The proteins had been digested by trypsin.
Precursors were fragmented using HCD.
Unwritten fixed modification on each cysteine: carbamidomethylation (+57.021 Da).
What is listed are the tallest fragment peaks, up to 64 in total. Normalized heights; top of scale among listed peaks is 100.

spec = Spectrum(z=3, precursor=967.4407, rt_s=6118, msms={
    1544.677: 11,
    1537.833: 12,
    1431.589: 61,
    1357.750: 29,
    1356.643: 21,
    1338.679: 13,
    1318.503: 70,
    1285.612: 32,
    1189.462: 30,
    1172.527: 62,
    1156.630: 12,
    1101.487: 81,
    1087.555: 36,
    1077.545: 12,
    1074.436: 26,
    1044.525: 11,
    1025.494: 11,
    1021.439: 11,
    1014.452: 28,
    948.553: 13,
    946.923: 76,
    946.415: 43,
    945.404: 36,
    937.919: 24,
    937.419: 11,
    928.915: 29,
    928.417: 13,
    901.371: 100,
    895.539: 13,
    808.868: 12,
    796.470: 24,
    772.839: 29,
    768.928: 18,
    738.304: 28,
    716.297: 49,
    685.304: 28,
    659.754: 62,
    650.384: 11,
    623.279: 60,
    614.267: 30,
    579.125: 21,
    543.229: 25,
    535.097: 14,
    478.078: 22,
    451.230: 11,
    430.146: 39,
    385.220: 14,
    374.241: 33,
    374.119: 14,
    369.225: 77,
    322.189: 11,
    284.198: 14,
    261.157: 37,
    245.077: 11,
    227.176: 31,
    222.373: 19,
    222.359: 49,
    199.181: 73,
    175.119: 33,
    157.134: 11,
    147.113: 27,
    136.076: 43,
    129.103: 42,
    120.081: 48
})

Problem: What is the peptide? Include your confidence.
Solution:
* (ac)-SSEDREAQEDELLALASIYDGDEFR (0.99)

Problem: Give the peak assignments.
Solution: imm(F) 120.08, imm(Y) 136.08, y1 175.12, internal-LL-CO 199.18, internal-LL 227.18, internal-ED 245.08, y2 322.19, internal-EDE 374.12, y3 451.23, y5 623.28, b11^2 659.75, b12^2 716.30, y6 738.30, b13^2 772.84, y7 901.37, y8 1014.45, b9 1074.44, y9 1101.49, y10 1172.53, b10 1189.46, y11 1285.61, b11 1318.50, y12 1356.64, b12 1431.59, b13 1544.68

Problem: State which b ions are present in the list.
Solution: b9, b10, b11, b12 and b13.

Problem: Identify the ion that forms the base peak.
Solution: The peak at m/z 901.371 belongs to y7, i.e. the last 7 residues (YDGDEFR), charge 1+.